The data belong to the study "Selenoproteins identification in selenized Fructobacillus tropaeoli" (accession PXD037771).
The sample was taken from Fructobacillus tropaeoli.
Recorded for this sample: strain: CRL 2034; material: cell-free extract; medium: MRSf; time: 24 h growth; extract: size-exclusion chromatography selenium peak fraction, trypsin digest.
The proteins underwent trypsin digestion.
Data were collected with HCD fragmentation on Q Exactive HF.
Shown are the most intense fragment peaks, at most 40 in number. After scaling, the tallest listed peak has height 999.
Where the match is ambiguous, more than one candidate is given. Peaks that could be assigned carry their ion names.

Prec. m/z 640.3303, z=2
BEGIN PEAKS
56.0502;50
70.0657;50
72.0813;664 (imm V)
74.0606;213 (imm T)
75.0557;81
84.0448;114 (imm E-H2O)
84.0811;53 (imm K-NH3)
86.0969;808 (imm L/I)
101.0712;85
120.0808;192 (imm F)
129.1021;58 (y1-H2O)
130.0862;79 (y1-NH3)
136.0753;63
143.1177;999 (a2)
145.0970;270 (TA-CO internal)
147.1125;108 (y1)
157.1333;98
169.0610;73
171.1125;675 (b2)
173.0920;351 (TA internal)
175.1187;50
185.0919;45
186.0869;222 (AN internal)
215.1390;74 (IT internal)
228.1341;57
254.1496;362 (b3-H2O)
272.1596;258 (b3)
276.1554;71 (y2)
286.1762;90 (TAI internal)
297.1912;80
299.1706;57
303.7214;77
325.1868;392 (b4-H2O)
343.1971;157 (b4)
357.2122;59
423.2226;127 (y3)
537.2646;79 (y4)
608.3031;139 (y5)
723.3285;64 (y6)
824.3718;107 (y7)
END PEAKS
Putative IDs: {"AVTAITDANFEK": 0.99}
PTMs: none
Chemical formula: C56H90N14O20
Calculated monoisotopic mass: 1278.6456 Da
Precursor error: +0.4 ppm
Share of listed intensity explained: 88%
Cleavages seen: 10 of 11
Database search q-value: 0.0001
Protein: Thioredoxin (FTRO_0012760, A0A3F3HC46)
Position in protein: 2-13
Species: Fructobacillus tropaeoli
Residues whose order the peaks leave open: A1-V2